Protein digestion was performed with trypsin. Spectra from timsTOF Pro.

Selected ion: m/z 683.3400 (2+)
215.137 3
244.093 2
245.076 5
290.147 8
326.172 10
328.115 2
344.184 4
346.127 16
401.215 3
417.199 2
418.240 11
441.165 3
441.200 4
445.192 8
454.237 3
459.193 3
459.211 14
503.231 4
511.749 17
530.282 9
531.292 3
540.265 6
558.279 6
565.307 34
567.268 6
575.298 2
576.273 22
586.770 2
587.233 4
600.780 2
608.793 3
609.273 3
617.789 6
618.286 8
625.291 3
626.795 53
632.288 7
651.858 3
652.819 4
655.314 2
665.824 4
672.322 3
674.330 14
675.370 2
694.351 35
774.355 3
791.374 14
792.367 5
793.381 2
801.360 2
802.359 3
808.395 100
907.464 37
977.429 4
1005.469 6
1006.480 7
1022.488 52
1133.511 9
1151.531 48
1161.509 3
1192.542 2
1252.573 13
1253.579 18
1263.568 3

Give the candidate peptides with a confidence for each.
LTEDVNEFKDR
Assignment confidence: almost certain
Close rivals: none

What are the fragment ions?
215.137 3 b2
244.093 2 int(NE)
245.076 5 int(ED)
290.147 8 y2
326.172 10 b3-H2O
328.115 2 int(TED-H2O)
344.184 4 b3
346.127 16 int(TED)
401.215 3 y3-NH3
417.199 2 ?
418.240 11 y3
441.165 3 ?
441.200 4 b4-H2O
445.192 8 int(TEDV)
454.237 3 y7^2+
459.193 3 ?
459.211 14 b4
503.231 4 y8-NH3^2+
511.749 17 y8^2+
530.282 9 a5
531.292 3 ?
540.265 6 b5-H2O
558.279 6 b5
565.307 34 y4
567.268 6 y9-H2O^2+
575.298 2 ?
576.273 22 y9^2+
586.770 2 ?
587.233 4 ?
600.780 2 ?
608.793 3 ?
609.273 3 ?
617.789 6 y10-H2O^2+
618.286 8 y10-NH3^2+
625.291 3 ?
626.795 53 y10^2+
632.288 7 ?
651.858 3 ?
652.819 4 ?
655.314 2 ?
665.824 4 ?
672.322 3 b6
674.330 14 precursor-H2O^2+
675.370 2 ?
694.351 35 y5
774.355 3 ?
791.374 14 y6-NH3
792.367 5 ?
793.381 2 ?
801.360 2 b7
802.359 3 ?
808.395 100 y6
907.464 37 y7
977.429 4 ?
1005.469 6 y8-NH3
1006.480 7 y8-NH3 13C
1022.488 52 y8
1133.511 9 y9-H2O
1151.531 48 y9
1161.509 3 ?
1192.542 2 ?
1252.573 13 y10
1253.579 18 y10 13C
1263.568 3 ?

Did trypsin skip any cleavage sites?
The peptide has 1, after K9.

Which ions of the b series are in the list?
b2, b3, b4, b5, b6 and b7.

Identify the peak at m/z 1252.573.
Ion: y10. m/z: 1252.573. Corresponds to the last 10 residues (TEDVNEFKDR), charge 1+.

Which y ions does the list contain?
y2, y3, y4, y5, y6, y7, y8, y9 and y10.